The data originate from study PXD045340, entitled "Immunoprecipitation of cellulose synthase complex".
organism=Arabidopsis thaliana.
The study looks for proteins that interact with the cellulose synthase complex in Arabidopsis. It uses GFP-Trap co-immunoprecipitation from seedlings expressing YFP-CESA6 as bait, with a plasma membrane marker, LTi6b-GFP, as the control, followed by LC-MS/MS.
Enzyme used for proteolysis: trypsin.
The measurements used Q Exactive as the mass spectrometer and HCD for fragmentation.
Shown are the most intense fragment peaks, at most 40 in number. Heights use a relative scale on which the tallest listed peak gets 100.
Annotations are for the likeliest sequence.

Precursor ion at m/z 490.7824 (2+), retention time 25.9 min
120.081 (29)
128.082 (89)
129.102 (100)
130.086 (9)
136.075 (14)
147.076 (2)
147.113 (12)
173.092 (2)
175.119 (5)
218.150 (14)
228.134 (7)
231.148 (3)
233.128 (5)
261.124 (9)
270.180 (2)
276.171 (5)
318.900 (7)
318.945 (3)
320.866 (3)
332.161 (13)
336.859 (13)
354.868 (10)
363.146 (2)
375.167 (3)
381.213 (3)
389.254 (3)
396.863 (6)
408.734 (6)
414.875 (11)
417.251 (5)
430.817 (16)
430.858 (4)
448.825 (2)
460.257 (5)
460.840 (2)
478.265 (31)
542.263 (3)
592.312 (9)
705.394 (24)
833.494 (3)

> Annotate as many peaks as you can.
mz,ion
129.102,y1-H2O+
478.265,y4+
120.081,immonium F
705.394,y6+
136.075,immonium Y
218.150,y2+
332.161,int. PYA
147.113,y1+
130.086,y1-NH3+
592.312,y5+
408.734,y7-NH3++
276.171,b2+
460.257,y4-H2O+
417.251,y7++
389.254,b3+
833.494,y7+
375.167,int. NPY
381.213,y3+

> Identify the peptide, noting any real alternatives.
FKLNPYAK
Confidence: near certain